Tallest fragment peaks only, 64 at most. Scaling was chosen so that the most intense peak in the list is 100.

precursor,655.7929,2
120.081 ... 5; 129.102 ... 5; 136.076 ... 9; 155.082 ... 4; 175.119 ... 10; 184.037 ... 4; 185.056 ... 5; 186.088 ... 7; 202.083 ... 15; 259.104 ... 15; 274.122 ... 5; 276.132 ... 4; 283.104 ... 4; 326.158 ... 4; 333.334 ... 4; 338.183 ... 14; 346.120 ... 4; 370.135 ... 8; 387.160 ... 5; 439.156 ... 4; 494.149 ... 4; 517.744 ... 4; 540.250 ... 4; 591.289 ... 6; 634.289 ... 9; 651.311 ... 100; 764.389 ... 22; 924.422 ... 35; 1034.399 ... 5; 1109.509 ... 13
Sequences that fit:
1) SNGQC[Carbamidomethyl]IPSEYR	very strong
Calculated monoisotopic mass: 1309.5721 Da
Intensity explained: 84%
Backbone bonds with an ion: 7 of 10
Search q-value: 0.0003
Organism: Homo sapiens
Measured neutral mass: 1309.571 Da
Termini: one end was not made by the enzyme
Residues the ladder does not order: S1-N2, P7-E9
Identified fragments: 136.08 immonium Y, 175.12 y1, 185.06 b2-17, 186.09 int GQ, 202.08 b2, 259.10 b3, 274.12 int C[Carbamidomethyl]I, 326.16 y5^2, 338.18 y2, 346.12 int GQC[Carbamidomethyl], 370.14 b4-17, 387.16 b4, 517.74 y8-18^2, 634.29 y5-17, 651.31 y5, 764.39 y6, 924.42 y7, 1109.51 y9

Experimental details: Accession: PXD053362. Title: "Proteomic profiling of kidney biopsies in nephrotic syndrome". Source species: Homo sapiens. Recorded for this sample: material: laser-microdissected kidney biopsy tissue (FFPE); clinical group: idiopathic nephrotic syndrome. Digestion protease: trypsin. Run on Orbitrap Exploris 480, fragmented with HCD.